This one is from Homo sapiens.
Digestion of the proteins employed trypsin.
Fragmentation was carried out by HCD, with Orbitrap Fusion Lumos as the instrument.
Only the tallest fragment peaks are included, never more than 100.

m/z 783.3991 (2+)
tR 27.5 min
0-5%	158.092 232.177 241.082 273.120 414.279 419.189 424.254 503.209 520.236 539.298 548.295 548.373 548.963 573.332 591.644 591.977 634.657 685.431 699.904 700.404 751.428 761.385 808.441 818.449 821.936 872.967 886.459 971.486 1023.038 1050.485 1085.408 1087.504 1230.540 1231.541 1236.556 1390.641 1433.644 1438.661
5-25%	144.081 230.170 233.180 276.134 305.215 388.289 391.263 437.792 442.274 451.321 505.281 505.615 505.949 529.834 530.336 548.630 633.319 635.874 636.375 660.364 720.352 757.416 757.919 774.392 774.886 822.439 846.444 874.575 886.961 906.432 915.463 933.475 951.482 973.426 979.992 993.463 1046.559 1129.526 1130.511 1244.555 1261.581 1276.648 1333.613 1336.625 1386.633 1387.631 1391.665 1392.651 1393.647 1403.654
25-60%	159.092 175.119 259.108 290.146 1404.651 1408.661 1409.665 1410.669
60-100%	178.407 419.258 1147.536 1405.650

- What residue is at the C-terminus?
  Arginine, R.

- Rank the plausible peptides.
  {"[+304.2071]-NPGSWSLTEDR": 0.99}

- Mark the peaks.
  175.119 = y1; 290.146 = y2; 419.189 = y3; 520.236 = y4; 633.319 = y5; 720.352 = y6; 906.432 = y7; 993.463 = y8; 1050.485 = y9; 1147.536 = y10; 419.258 = b1; 573.332 = b3; 660.364 = b4; 846.444 = b5; 933.475 = b6; 1046.559 = b7; 1276.648 = b9; 1391.665 = b10; 158.092 = y1-NH3; 273.120 = y2-NH3; 503.209 = y4-NH3; 1129.526 = y10-H2O; 1130.511 = y10-NH3; 915.463 = b6-H2O; 391.263 = a1; 818.449 = a5; 774.392 = precursor-H2O^2; 774.886 = precursor-NH3^2; 159.092 = W immonium; 305.215 = intact tag

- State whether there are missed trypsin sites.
  Missed cleavages: none.

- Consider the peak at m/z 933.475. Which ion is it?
  At m/z 933.475: b6, corresponding to the first 6 residues (NPGSWS), charge 1+.

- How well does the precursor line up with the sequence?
  Calc. m/z 783.3976, error +1.9 ppm.